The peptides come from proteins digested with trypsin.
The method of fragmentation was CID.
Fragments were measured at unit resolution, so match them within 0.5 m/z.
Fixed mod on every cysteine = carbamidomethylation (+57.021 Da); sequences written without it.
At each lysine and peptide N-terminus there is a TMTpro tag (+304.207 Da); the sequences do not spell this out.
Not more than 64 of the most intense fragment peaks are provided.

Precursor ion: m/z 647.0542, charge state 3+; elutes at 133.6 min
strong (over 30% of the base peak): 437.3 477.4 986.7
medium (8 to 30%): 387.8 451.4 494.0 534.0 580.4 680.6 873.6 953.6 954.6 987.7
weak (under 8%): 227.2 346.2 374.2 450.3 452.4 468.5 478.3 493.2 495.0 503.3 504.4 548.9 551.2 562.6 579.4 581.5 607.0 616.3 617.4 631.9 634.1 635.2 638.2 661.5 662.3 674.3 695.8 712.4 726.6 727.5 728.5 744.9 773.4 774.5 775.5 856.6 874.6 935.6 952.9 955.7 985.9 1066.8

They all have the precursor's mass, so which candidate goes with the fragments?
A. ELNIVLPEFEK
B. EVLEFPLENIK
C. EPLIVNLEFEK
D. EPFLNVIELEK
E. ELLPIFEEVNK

Select A (ELNIVLPEFEK). Matched b and y ion counts: 12 for A, 2 for B, 4 for C, 4 for D and 1 for E.

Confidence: 0.99
Assignments:
m/z 451.4: y1
m/z 580.4: y2
m/z 727.5: y3
m/z 953.6: y5
m/z 477.4: y5 2+
m/z 534.0: y6 2+
m/z 661.5: b3
m/z 774.5: b4
m/z 387.8: b4 2+
m/z 873.6: b5
m/z 437.3: b5 2+
m/z 986.7: b6
m/z 494.0: b6 2+
m/z 607.0: b8 2+
m/z 680.6: b9 2+
m/z 468.5: y5-H2O 2+
m/z 452.4: y1 M+1
m/z 581.5: y2 M+1
m/z 662.3: b3 M+1
m/z 728.5: y3 M+1
m/z 775.5: b4 M+1
m/z 874.6: b5 M+1
m/z 954.6: y5 M+1
m/z 987.7: b6 M+1